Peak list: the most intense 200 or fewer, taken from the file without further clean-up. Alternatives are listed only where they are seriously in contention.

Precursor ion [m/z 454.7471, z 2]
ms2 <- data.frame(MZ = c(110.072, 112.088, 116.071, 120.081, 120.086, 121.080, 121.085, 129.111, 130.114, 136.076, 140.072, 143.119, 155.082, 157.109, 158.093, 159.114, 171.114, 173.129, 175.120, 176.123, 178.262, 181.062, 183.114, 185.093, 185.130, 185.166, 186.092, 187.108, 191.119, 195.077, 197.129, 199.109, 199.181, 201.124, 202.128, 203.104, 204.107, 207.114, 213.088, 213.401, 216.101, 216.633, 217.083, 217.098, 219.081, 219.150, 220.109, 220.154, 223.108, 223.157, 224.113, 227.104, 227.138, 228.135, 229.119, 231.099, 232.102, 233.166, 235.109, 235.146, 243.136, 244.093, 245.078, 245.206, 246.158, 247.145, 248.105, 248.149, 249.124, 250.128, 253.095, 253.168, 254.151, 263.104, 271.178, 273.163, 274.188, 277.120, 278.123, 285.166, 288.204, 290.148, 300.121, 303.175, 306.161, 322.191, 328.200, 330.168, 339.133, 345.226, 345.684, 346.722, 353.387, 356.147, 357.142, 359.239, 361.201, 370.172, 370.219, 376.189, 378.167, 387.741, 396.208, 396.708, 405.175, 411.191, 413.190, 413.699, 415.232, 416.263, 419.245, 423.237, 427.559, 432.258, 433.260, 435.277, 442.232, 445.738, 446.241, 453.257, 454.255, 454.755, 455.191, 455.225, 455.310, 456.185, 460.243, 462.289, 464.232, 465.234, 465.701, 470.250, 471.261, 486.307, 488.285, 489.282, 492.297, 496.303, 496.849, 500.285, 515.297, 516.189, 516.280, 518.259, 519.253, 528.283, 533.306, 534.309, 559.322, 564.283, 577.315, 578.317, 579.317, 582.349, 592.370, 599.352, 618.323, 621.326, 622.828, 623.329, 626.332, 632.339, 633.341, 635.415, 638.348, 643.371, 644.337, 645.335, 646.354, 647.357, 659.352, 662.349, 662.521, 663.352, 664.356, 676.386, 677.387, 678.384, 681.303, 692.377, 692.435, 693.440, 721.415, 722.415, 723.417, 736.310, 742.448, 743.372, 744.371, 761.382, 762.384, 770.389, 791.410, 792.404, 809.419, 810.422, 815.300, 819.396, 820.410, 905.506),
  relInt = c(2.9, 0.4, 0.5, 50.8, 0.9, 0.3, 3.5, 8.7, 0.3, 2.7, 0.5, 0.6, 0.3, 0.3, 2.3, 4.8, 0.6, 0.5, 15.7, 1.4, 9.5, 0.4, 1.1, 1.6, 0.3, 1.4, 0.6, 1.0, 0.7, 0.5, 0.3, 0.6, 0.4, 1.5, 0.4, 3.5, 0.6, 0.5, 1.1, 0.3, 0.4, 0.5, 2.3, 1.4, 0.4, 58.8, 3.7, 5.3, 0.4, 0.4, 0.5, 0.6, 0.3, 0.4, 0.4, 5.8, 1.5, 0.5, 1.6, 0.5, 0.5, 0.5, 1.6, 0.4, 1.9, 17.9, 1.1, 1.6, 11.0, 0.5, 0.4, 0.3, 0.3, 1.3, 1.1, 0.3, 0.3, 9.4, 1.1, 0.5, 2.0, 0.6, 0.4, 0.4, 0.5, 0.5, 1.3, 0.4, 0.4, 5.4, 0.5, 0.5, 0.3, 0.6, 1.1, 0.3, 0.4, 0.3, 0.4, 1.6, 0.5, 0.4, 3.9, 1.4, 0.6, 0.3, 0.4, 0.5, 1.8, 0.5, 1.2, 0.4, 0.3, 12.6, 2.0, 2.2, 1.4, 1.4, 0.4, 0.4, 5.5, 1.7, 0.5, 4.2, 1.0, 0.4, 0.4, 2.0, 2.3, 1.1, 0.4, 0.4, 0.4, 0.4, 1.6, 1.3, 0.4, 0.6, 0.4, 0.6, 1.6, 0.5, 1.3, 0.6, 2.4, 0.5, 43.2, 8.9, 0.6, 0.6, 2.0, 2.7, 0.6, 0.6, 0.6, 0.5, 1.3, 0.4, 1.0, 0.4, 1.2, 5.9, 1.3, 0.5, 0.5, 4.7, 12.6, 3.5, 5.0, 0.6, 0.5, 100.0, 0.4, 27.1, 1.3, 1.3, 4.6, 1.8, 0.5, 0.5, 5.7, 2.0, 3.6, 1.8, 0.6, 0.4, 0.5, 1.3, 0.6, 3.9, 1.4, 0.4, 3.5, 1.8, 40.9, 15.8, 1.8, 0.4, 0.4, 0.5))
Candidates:
1. VFETSGIR, 0.99
Modified residues: none | Chemical formula: C40H65N11O13 | Precursor mass error: +3.6 ppm | Intensity explained: 73% | Source protein: Probable chalcone synthase protein (RHE_PD00024, Q8KKV3) | Residues: 45-52
Peak identities:
112.088 → R-NH3 immonium
120.081 → F immonium
121.085 → F immonium M+1
143.119 → int GI-CO
157.109 → y1-H2O
158.093 → y1-NH3
171.114 → int GI
175.120 → y1
176.123 → y1 M+1
203.104 → int ET-CO
204.107 → int ET-CO M+1
213.088 → int ET-H2O
216.633 → y4++
219.150 → a2
220.154 → a2 M+1
231.099 → int ET
232.102 → int ET M+1
247.145 → b2
248.149 → b2 M+1
249.124 → int FE-CO
250.128 → int FE-CO M+1
271.178 → y2-NH3
277.120 → int FE
278.123 → int FE M+1
288.204 → y2
328.200 → y3-NH3
345.226 → y3
376.189 → b3
378.167 → int FET
396.208 → y7-H2O++
396.708 → y7-H2O++ M+1
415.232 → y4-NH3
432.258 → y4
433.260 → y4 M+1
445.738 → precursor-H2O++
446.241 → precursor-H2O++ M+1
515.297 → y5-H2O
516.280 → y5-NH3
533.306 → y5
534.309 → y5 M+1
644.337 → y6-H2O
645.335 → y6-H2O M+1
662.349 → y6
663.352 → y6 M+1
664.356 → y6 M+2
791.410 → y7-H2O
809.419 → y7
810.422 → y7 M+1

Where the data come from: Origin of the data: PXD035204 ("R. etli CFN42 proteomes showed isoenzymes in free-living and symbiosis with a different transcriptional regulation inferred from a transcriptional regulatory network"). Source organism: Rhizobium etli CFN 42. Sample details: strain: CFN42; material: bacteroids from root nodules; setting: symbiosis with Phaseolus vulgaris; time: 18 days post-inoculation. Digestion was done with trypsin. Fragmentation: HCD; instrument: LTQ.